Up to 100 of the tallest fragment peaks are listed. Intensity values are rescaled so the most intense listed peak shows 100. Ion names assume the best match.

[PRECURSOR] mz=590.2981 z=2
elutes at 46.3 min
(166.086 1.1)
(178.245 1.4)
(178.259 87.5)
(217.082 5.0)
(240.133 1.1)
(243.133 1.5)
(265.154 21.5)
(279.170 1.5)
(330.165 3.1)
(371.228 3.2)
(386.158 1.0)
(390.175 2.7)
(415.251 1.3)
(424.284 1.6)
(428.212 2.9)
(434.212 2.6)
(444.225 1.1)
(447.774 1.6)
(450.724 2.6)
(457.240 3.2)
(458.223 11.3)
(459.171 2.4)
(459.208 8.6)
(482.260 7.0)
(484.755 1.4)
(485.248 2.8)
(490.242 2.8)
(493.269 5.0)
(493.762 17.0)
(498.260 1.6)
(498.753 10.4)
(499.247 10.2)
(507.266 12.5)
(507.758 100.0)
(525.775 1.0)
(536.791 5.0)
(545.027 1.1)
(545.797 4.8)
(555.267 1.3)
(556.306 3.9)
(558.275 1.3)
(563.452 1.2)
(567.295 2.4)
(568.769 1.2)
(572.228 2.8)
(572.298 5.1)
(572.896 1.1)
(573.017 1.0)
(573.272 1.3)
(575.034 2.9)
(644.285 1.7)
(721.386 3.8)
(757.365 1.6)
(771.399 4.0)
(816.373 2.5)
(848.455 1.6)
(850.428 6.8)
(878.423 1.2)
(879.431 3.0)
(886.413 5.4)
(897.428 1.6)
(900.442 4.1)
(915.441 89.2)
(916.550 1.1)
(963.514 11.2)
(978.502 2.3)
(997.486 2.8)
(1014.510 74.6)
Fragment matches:
166.09 y1
265.15 y2
721.39 y6
850.43 y7
963.51 y8
482.26 y8^2
217.08 b2
330.17 b3
459.21 b4
816.37 b7
915.44 b8
458.22 b8^2
1014.51 b9
507.76 b9^2
897.43 b8-18
997.49 b9-17
498.75 b9-18^2
499.25 b9-17^2
243.13 EI internal
371.23 IEK internal
428.21 NDVV internal
457.24 KNDV internal
Peptide matches:
1. SEIEKNDVVF - very strong, 99%
Modifications: none
Chemical formula: C52H82N12O19
Theoretical neutral mass: 1178.5819 Da
Precursor error: -0.2 ppm
Intensity explained: 64%
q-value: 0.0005
Species: Homo sapiens
Neutral mass: 1178.582 Da

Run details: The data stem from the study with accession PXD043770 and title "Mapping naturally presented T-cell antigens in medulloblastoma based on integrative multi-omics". Organism(s): Homo sapiens. Sample details: material: brain tumor tissue; clinical group: medulloblastoma; extract: HLA class I immunoprecipitation (W6/32). A protease was not used on the sample before the peptides were measured. The instrument was Orbitrap Fusion Lumos, and the fragmentation method was CID.